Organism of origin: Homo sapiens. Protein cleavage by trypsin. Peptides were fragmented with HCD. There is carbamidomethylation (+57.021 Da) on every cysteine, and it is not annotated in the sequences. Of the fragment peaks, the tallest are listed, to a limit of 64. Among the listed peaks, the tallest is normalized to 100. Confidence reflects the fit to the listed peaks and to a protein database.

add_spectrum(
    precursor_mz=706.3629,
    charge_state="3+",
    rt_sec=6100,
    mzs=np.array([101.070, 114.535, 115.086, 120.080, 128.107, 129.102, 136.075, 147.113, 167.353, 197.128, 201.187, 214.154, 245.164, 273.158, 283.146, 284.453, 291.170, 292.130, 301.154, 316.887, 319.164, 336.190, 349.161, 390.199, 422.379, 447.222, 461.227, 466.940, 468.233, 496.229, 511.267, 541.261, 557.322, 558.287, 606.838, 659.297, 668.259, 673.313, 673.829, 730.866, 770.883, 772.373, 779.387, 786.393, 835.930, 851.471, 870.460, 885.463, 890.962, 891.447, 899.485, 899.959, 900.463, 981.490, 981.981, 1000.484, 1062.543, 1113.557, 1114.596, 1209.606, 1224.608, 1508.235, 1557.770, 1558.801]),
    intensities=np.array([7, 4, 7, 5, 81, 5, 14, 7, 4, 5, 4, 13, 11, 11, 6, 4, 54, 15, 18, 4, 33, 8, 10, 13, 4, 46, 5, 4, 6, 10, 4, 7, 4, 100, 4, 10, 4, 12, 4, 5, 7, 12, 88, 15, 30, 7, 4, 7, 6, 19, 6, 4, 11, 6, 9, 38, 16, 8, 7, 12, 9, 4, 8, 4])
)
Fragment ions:
147.113 y1
390.199 y3
558.287 y5
673.313 y6
786.393 y7
899.485 y8
1062.543 y9
1209.606 y10
730.866 y13^2+
1557.770 y14
779.387 y14^2+
835.930 y15^2+
899.959 y16^2+
981.490 y17^2+
319.164 b2
447.222 b3
129.102 y1-H2O
541.261 y5-NH3
890.962 y16-H2O^2+
301.154 b2-H2O
128.107 a1
291.170 a2
292.130 internal-YQ
349.161 internal-PGGH
496.229 internal-PGGHF
659.297 internal-PGGHFY
101.070 imm Q
120.080 imm F
136.075 imm Y
Top candidate: (+42.01)-IYQLPGGHFYLLDPANEK - 0.99
PTMs: acetylation on the N-terminus
From protein: S-acyl fatty acid synthase thioesterase, medium chain (OLAH, Q9NV23)
Observed mass: 2116.067 Da
Order taken from the database: G6-H8, P14-A15, N16-E17